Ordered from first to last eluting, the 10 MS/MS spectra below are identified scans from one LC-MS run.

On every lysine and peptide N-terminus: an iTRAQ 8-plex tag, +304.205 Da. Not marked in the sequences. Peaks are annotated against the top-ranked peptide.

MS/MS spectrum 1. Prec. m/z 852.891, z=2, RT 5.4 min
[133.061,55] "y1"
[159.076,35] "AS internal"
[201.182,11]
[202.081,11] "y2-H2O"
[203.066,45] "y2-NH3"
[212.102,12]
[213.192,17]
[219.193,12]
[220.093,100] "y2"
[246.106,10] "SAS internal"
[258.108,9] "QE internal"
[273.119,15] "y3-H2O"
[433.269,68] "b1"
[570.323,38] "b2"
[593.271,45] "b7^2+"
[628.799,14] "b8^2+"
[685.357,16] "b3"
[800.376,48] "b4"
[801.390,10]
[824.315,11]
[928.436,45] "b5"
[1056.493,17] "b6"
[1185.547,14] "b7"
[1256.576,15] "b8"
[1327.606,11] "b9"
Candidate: QHDDQQEAASASN
How sure: firm
Alternative assignments: n/a

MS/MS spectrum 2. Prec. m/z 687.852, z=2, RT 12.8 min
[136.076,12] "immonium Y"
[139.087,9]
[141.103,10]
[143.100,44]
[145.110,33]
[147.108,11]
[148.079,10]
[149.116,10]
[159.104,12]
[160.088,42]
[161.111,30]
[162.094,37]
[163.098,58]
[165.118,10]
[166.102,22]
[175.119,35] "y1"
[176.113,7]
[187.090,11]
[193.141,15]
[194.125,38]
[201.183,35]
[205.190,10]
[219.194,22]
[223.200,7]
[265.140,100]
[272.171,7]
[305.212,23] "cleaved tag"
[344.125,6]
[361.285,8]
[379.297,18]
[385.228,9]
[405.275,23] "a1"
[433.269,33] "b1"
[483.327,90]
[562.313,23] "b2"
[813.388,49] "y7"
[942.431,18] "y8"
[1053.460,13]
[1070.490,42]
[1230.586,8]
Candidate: QEPYSAGYR
How sure: good
Alternative assignments: n/a

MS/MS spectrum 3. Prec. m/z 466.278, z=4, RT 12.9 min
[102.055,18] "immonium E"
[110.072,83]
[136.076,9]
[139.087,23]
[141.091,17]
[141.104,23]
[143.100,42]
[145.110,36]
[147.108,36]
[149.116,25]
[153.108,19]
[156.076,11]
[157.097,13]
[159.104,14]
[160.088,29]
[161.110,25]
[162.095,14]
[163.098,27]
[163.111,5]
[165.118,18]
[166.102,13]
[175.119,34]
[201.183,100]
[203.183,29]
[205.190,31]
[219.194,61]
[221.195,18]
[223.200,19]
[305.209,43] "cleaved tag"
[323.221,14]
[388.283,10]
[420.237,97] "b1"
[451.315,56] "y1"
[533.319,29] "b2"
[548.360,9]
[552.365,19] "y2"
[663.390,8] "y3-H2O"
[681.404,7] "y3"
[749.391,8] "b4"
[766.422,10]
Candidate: DLTDKETK
How sure: firm
Alternative assignments: n/a

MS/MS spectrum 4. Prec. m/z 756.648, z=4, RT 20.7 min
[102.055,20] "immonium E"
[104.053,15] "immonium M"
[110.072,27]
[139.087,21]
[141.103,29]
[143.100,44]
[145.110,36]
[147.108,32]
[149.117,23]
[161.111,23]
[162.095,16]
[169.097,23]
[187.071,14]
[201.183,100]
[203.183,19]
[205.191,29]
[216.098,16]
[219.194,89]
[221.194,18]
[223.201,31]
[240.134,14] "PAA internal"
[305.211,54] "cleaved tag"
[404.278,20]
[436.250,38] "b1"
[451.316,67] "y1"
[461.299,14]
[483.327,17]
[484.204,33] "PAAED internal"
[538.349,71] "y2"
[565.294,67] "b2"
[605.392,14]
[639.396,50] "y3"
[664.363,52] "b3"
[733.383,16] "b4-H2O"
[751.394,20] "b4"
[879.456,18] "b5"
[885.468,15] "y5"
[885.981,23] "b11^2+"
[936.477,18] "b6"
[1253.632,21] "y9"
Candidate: MEVSQGESSVKPAAEDMTSK
How sure: firm
Alternative assignments: n/a

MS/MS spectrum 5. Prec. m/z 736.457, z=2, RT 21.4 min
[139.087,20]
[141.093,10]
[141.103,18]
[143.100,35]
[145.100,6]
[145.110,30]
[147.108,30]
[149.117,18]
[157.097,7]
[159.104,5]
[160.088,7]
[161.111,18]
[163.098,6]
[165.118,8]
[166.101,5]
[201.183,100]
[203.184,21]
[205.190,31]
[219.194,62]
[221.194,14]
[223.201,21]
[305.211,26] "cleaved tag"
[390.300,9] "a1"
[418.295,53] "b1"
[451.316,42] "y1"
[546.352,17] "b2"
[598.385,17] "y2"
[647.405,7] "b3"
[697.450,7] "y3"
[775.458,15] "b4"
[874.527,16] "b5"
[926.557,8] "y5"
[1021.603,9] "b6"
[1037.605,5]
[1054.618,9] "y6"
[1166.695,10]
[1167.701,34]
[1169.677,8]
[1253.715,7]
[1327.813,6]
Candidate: LQTQVFK
How sure: firm
Alternative assignments: n/a

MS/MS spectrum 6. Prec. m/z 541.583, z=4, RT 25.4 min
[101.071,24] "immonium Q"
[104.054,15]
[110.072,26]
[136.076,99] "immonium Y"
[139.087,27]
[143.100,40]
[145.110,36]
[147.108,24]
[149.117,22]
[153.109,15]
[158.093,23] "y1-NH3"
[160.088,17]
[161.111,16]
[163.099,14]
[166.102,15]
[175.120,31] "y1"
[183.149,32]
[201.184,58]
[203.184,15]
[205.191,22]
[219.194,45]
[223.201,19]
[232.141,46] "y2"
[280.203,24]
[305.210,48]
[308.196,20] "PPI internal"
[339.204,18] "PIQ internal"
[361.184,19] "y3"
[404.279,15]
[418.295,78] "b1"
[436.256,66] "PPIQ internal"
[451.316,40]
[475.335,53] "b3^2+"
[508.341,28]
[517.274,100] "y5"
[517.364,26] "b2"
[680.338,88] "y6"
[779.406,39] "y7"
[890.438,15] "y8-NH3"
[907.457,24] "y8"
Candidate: LVKPPIQVYGVEGR
How sure: firm
Alternative assignments: n/a

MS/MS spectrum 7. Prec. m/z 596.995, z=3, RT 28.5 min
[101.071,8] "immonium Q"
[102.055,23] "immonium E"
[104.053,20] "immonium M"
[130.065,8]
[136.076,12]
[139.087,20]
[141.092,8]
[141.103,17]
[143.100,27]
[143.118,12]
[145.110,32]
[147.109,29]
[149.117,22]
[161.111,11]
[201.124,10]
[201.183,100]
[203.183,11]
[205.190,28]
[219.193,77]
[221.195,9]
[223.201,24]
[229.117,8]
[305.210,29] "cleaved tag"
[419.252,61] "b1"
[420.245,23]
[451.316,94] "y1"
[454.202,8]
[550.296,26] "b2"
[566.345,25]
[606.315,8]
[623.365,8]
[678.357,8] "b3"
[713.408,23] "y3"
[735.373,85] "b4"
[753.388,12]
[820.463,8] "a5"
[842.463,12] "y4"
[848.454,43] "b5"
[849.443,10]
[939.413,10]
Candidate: NMQGLVEDFK
How sure: good
Alternative assignments: n/a

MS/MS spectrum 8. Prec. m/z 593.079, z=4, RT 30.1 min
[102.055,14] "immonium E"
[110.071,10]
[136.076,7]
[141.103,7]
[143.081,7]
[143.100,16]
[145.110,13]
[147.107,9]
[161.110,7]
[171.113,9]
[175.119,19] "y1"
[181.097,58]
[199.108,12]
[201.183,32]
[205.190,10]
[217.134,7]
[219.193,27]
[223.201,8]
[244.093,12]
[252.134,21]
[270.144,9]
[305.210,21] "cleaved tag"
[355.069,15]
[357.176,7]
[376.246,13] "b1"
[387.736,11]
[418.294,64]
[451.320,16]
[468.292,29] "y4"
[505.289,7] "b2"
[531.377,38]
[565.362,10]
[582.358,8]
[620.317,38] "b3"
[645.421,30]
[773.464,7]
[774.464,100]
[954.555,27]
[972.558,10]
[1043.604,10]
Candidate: AEDPFEDFITKPPVR
How sure: good
Alternative assignments: n/a

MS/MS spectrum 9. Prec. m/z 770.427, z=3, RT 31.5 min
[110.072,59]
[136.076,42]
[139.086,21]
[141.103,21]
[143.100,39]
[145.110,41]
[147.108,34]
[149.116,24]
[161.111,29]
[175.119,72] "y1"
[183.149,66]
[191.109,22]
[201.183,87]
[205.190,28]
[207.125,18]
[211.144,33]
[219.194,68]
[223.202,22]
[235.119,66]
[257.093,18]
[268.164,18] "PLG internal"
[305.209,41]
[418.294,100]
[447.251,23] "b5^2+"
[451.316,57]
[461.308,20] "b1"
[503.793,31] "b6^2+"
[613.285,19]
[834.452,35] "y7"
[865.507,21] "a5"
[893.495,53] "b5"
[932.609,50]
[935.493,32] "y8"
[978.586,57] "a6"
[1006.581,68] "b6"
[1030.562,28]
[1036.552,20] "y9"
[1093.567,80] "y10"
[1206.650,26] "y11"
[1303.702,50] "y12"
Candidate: RPGFMLPLGTTSTQMVLR
How sure: firm
Alternative assignments: n/a

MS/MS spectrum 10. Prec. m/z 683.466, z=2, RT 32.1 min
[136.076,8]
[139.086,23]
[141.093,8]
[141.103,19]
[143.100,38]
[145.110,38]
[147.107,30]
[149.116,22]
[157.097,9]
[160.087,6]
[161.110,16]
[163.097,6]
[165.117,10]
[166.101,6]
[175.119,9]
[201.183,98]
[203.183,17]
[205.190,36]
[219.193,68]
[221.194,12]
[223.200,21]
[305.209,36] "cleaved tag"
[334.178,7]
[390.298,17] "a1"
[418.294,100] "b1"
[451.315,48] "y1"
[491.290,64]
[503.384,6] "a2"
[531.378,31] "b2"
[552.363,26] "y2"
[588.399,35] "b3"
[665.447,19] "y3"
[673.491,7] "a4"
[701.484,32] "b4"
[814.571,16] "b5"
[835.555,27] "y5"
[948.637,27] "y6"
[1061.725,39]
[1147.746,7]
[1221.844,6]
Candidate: LLGIITK
How sure: firm
Alternative assignments: n/a

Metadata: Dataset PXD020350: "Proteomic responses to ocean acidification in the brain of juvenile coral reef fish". In terms of species, the sample is from Acanthochromis polyacanthus. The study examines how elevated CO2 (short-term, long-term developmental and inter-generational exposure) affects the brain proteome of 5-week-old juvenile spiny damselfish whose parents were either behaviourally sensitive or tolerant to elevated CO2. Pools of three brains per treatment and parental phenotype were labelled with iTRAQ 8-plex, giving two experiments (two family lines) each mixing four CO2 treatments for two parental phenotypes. Sample details: material: whole brain; time: juvenile, 5 weeks old; extract: protein, tryptic peptides, SCX fractionated; mixed channels: control and elevated CO2 (short-term, long-term, inter-generational) for sensitive and tolerant parental phenotypes. Peptides were generated by digestion with trypsin. The experiment used Q Exactive HF as its mass spectrometer.